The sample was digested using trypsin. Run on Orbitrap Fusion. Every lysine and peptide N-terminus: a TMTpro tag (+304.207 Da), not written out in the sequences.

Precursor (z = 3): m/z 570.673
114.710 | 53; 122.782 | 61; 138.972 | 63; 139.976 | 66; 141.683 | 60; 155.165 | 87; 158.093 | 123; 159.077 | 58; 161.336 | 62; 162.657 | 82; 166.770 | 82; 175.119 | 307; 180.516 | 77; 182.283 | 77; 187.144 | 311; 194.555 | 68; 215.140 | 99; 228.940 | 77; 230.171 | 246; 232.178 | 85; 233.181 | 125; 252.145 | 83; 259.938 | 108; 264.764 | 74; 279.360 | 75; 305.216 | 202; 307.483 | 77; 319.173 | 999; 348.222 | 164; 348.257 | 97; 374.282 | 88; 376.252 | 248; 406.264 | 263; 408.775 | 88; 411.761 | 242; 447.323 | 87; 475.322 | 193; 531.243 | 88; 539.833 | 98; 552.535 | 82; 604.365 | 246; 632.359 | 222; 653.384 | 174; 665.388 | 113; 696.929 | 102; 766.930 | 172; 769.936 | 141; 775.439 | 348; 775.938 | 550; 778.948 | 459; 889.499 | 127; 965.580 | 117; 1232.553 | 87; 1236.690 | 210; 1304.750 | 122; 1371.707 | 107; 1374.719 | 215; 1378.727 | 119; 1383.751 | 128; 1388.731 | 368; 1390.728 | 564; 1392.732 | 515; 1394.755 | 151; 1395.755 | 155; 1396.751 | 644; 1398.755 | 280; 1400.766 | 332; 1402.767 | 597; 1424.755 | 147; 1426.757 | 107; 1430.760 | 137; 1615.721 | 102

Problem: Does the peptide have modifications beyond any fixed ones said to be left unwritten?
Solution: No.

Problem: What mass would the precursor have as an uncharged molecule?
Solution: With 1.00728 as the proton mass, (m/z − 1.00728) × 3 = 1708.997 Da.

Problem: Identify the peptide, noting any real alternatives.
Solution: {"TPELVKDGSR": 0.95}

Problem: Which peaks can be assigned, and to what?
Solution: 158.093 y1-NH3+, 175.119 y1+, 305.216 cleaved tag, 319.173 y3+, 406.264 b1+, 475.322 a2+, 539.833 y7++, 604.365 a3+, 632.359 b3+, 965.580 y6+, 1304.750 y9+

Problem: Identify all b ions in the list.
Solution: b1 and b3.